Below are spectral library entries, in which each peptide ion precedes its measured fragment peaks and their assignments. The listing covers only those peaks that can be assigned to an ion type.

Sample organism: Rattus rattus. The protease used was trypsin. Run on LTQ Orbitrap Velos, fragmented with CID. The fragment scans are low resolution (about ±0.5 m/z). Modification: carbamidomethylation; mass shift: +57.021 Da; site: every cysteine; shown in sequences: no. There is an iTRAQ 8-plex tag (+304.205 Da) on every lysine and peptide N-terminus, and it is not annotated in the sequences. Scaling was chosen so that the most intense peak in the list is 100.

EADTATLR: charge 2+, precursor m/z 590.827
175.10[7] [y1]
371.30[7] [y3-H2O]
389.38[8] [y3]
434.33[36] [b1]
460.42[8] [y4]
505.33[11] [b2]
543.45[12] [y5-H2O]
561.36[100] [y5]
562.40[34] [y5 13C]
620.36[77] [b3]
621.33[14] [b3 13C]
676.48[15] [y6]
747.46[40] [y7]
774.37[6] [b5-H2O]
875.54[13] [b6-H2O]
893.55[10] [b6]
894.50[7] [b6 13C]
Assignment confidence: 99%

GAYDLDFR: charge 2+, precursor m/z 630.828
304.33[3] [y2-H2O]
322.25[100] [y2]
362.33[9] [b1]
363.36[2] [b1 13C]
405.34[5] [a2]
420.29[3] [y3-NH3]
433.46[6] [b2]
550.35[8] [y4]
568.31[3] [a3]
711.36[13] [b4]
712.49[1] [b4 13C]
824.57[1] [b5]
828.51[2] [y6]
939.62[33] [b6]
940.58[13] [b6 13C]
Assignment confidence: 98%

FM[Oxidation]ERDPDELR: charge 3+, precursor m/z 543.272
175.09[12] [y1]
271.24[6] [y2-NH3]
288.30[94] [y2]
399.34[5] [y3-H2O]
417.35[47] [y3]
418.36[11] [y3 13C]
424.30[9] [a1]
450.71[9] [y7^2]
452.37[22] [b1]
453.38[5] [b1 13C]
500.35[78] [b5^2]
515.44[12] [y8^2]
606.46[55] [b7^2]
629.39[100] [y5]
630.47[48] [y5 13C]
671.06[76] [b8^2]
744.46[8] [y6]
Assignment confidence: 99%

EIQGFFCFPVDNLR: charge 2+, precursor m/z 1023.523
402.31[67] [y3]
403.32[15] [y3 13C]
434.27[92] [b1]
435.33[11] [b1 13C]
519.39[9] [a2]
547.30[48] [b2]
548.36[9] [b2 13C]
675.48[61] [b3]
676.53[13] [b3 13C]
696.45[11] [y6-NH3]
713.45[86] [y6]
714.47[31] [y6 13C]
732.52[26] [b4]
851.60[29] [a5]
860.57[48] [y7]
879.55[63] [b5]
880.63[20] [b5 13C]
998.72[10] [a6]
1026.60[12] [b6]
1167.63[57] [y9]
1168.56[38] [y9 13C]
1186.64[24] [b7]
1187.69[10] [b7 13C]
1305.70[19] [a8]
1314.69[29] [y10]
1333.62[57] [b8]
1334.66[28] [b8 13C]
1371.64[100] [y11]
1372.66[75] [y11 13C]
1499.69[45] [y12]
1500.74[42] [y12 13C]
1529.82[13] [b10]
1612.77[69] [y13]
1613.77[70] [y13 13C]
1644.75[48] [b11]
1645.83[32] [b11 13C]
1741.84[66] [b12-NH3]
1742.83[66] [b12-NH3 13C]
Assignment confidence: 99%